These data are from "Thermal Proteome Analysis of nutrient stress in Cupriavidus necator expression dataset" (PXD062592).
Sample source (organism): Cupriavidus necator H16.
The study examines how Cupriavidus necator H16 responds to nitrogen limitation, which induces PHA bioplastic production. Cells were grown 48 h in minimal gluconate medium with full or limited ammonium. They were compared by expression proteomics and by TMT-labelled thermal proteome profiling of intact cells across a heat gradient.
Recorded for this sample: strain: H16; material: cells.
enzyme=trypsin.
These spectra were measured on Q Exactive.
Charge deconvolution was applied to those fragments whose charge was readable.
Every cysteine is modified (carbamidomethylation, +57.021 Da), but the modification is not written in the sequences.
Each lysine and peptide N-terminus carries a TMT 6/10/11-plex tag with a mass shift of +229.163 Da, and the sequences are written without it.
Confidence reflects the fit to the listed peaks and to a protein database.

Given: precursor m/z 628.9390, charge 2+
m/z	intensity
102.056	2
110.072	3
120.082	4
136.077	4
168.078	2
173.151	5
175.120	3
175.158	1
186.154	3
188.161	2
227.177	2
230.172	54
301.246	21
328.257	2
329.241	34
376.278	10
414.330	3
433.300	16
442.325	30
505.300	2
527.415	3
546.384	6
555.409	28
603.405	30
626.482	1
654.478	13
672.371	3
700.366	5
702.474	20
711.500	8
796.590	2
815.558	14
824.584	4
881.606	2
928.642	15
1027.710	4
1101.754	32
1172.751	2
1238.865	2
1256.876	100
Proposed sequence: VLLVGLGK
Match confidence: 90%
Runners-up: VLLVGIGK, 10%
These differ only by I and L, which have the same mass.
Mods: only the fixed ones
Theoretical neutral mass: 1255.8633 Da
Error: +0.1 ppm
Matched intensity: 84%
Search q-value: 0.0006
Organism: Cupriavidus necator
Measured neutral mass: 1255.863 Da
Stretches of unproven order: none
Ion assignments (top candidate): 1256.88 -> p; 230.17 -> tag ion; 329.24 -> b1; 442.33 -> b2; 603.41 -> y4; 555.41 -> b3; 301.25 -> a1; 702.47 -> y5; 433.30 -> y2; 928.64 -> y7; 815.56 -> y6; 654.48 -> b4; 376.28 -> y1; 711.50 -> b5; 546.38 -> y3; 824.58 -> b6; 527.42 -> a3; 414.33 -> a2; 796.59 -> a6; 227.18 -> LL internal; 881.61 -> b7; 626.48 -> a4